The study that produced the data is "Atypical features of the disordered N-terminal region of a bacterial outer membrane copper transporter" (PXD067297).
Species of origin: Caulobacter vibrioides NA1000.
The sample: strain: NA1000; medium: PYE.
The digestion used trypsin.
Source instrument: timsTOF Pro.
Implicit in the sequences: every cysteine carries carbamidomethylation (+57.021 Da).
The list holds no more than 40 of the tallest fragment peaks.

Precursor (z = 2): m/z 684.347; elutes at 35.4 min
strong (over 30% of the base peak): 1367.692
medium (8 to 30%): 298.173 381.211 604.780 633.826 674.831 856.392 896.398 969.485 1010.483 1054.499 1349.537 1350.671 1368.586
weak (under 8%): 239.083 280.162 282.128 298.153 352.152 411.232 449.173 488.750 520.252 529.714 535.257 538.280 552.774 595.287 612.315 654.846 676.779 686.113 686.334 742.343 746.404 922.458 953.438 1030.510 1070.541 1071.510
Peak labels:
595.287 → y5
742.343 → y6
856.392 → y7
969.485 → y8
1070.541 → y9
633.826 → y11++
298.173 → b3
1030.510 → b10
520.252 → y4-H2O
280.162 → b3-H2O
381.211 → b4-H2O
1367.692 → parent
Assignment: TPVTINFGAEYR - 99%
Modified residues: none
Monoisotopic mass: 1366.6881 Da
Share of listed intensity explained: 47%
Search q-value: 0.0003
Observed mass: 1366.679 Da
Residues whose order the peaks leave open: P2-V3, G8-E10, Y11-R12